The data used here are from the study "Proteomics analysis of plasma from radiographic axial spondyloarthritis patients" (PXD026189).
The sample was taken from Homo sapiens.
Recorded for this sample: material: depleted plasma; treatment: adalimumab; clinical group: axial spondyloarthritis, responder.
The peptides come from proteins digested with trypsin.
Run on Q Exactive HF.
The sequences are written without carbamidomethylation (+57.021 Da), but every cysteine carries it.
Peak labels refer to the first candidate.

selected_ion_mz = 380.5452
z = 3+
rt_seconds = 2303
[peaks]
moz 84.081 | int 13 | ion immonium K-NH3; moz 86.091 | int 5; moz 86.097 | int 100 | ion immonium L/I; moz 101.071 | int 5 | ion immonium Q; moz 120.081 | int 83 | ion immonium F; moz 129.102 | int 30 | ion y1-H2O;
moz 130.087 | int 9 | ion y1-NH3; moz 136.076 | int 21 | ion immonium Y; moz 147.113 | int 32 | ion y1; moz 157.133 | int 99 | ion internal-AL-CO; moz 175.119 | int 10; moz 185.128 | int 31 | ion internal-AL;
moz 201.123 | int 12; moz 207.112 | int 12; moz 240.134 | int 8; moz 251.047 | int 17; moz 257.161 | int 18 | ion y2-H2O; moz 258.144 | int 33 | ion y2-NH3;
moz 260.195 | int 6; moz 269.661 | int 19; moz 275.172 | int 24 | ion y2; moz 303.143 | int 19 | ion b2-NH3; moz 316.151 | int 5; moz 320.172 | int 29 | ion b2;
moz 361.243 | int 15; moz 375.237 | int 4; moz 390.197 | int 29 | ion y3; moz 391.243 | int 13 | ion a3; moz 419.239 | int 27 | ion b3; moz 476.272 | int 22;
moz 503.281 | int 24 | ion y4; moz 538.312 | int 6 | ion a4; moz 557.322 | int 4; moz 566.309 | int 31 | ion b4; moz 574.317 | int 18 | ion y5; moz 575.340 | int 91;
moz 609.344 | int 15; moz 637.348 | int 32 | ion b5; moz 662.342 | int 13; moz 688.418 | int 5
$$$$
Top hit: YRVFALDQK
ID confidence: confident, 99%
Theoretical neutral mass: 1138.6135 Da | Error: +0.2 ppm | Explained intensity: 73% | Bond coverage: 7 of 8 | Measured neutral mass: 1138.614 Da